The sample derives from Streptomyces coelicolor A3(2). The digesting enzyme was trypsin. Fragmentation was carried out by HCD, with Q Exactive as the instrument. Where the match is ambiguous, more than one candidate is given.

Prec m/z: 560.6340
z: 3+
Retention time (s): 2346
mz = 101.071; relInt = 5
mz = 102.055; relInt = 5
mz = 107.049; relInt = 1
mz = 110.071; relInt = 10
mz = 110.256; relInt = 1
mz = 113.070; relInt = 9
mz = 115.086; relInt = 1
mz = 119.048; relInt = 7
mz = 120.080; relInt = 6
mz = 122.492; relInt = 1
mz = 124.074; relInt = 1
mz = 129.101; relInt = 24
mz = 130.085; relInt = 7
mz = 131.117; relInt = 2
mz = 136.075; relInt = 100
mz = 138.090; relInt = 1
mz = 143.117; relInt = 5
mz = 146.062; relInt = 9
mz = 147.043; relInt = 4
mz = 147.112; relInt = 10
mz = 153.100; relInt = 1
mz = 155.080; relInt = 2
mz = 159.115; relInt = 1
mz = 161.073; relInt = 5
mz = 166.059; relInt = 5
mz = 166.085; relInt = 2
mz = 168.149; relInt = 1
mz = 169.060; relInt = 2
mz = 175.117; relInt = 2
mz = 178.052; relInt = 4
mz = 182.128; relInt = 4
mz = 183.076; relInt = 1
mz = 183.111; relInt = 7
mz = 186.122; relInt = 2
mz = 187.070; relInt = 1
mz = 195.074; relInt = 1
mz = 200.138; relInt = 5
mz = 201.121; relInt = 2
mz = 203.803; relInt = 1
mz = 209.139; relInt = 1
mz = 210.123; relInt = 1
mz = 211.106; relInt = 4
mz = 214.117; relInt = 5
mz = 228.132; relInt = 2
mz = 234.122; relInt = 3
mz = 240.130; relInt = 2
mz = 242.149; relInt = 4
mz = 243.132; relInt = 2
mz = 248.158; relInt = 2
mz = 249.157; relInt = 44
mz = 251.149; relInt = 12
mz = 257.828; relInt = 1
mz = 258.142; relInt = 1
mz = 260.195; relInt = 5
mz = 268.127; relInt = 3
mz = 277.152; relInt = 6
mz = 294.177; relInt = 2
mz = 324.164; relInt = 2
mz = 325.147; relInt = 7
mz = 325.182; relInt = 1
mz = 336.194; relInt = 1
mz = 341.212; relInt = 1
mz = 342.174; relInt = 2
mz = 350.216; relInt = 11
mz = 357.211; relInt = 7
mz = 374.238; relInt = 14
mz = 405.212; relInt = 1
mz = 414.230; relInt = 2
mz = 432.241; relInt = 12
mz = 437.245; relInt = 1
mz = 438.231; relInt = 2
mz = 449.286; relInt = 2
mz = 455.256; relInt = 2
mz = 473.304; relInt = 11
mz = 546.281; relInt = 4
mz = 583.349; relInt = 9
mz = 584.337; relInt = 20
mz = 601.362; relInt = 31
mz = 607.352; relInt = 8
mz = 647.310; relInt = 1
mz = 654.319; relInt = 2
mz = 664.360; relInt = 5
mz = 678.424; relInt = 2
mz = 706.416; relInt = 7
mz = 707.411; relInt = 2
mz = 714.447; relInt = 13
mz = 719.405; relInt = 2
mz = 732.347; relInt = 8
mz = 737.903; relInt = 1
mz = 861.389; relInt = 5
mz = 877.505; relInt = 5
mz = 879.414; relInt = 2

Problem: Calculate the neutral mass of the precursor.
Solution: Mass (neutral) 1678.880 Da, computed as (m/z − 1.00728) × 3.

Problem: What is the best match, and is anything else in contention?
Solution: IHVVTGVIEGENPSTK
Assignment confidence: very high, 99%

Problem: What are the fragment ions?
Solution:
102.06: imm E
110.07: imm H
129.10: y1-18
130.09: y1-17
147.11: y1
248.16: y2
251.15: b2
350.22: b3
414.23: y4-18
432.24: y4
449.29: b4
546.28: y5
607.35: b6
678.42: a7
706.42: b7
732.35: y7
861.39: y8

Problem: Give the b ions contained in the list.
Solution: b2, b3, b4, b6 and b7.